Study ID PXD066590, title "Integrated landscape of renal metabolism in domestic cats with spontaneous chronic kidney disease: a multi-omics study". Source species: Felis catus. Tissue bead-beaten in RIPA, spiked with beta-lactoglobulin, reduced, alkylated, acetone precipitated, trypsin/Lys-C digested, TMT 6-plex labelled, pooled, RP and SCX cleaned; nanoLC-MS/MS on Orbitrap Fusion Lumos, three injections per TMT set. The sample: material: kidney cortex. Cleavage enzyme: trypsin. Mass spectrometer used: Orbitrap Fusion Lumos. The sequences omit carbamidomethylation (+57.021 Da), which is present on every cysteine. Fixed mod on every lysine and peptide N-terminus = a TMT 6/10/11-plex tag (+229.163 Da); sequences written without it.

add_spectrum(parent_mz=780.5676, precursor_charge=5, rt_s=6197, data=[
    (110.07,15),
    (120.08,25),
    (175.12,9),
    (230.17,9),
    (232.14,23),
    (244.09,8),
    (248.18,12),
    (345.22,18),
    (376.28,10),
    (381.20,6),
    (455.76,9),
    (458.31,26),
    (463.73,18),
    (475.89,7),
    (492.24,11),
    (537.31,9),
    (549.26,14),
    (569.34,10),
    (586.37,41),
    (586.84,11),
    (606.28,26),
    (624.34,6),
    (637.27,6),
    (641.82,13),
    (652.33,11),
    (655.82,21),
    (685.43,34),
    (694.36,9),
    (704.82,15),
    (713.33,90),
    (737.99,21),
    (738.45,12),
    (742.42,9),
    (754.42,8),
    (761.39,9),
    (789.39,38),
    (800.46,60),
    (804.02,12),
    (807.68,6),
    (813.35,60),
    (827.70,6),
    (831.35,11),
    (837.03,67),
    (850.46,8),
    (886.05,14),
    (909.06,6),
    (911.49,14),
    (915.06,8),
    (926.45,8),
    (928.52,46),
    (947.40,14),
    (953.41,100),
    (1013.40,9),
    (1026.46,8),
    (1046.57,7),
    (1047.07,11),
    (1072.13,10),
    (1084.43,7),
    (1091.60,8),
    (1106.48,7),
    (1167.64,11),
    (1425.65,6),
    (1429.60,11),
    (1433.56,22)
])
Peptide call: VCYHHGNNVDPEERDCPEAFSDIQDVQILGR
How sure: 99%
Modified residues: only the fixed ones; Calculated monoisotopic mass: 3897.8002 Da; Explained intensity: 79%; Bonds covered: 23 of 30; Protein's organism: Felis catus
Fragment matches: 110.07 (imm. H), 120.08 (imm. F), 175.12 (y(1)), 230.17 (tag ion), 232.14 (y(2)), 244.09 (internal QD), 345.22 (y(3)), 455.76 (y(8)-H2O++), 458.31 (y(4)), 463.73 (b(5)++), 475.89 (b(10)+++), 492.24 (b(6)++), 549.26 (b(7)++), 569.34 (y(5)-NH3), 586.37 (y(5)), 606.28 (b(8)++), 624.34 (a(3)), 652.33 (b(3)), 655.82 (b(9)++), 685.43 (y(6)), 704.82 (b(10)-NH3++), 713.33 (b(10)++), 737.99 (b(16)+++), 761.39 (a(4)), 789.39 (b(4)), 800.46 (y(7)), 813.35 (b(18)+++), 837.03 (b(19)+++), 886.05 (b(20)+++), 911.49 (y(8)-NH3), 915.06 (b(21)+++), 926.45 (b(5)), 928.52 (y(8)), 953.41 (b(22)+++), 1026.46 (b(15)++), 1072.13 (b(25)+++), 1106.48 (b(16)++), 1425.65 (b(10)), 1429.60 (b(22)++)